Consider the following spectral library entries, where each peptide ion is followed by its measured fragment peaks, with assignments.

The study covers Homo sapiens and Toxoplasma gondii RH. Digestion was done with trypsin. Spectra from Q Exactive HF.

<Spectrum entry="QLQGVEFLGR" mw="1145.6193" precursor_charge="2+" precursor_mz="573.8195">
<mz>120.081 129.103 147.113 169.098 175.120 183.150 196.145 197.129 211.144 214.155 260.198 282.182 345.224 352.199 353.183 410.203 444.243 476.274 488.293 492.296 524.271 556.309 564.813 589.267 621.334 636.343 670.413 720.401 752.341 760.421 771.160 777.429 784.395 792.435 818.399 841.545 863.471 888.460 898.530 905.483</mz>
<intensity>5.7 7.6 5.8 4.0 5.9 6.5 5.2 5.7 5.7 4.4 4.2 7.4 4.7 3.7 6.0 4.3 5.5 5.5 3.4 17.9 3.8 10.8 14.4 6.4 36.3 9.3 7.6 6.0 6.4 6.1 6.8 100.0 9.9 54.2 29.8 7.1 29.9 47.9 24.2 75.6</intensity>
<assignment>"immonium F" "" "" "" "y_1" "" "" "" "" "a_2" "" "" "y_3" "b_3-H2O" "b_3-NH3" "b_4-NH3" "y_8-H2O++" "" "" "y_4" "" "" "precursor-H2O++" "" "y_5" "" "" "y_6" "" "" "" "y_7" "b_7-H2O" "" "" "" "" "y_8-NH3" "" "y_8"</assignment>
</Spectrum>
Certainty: almost certain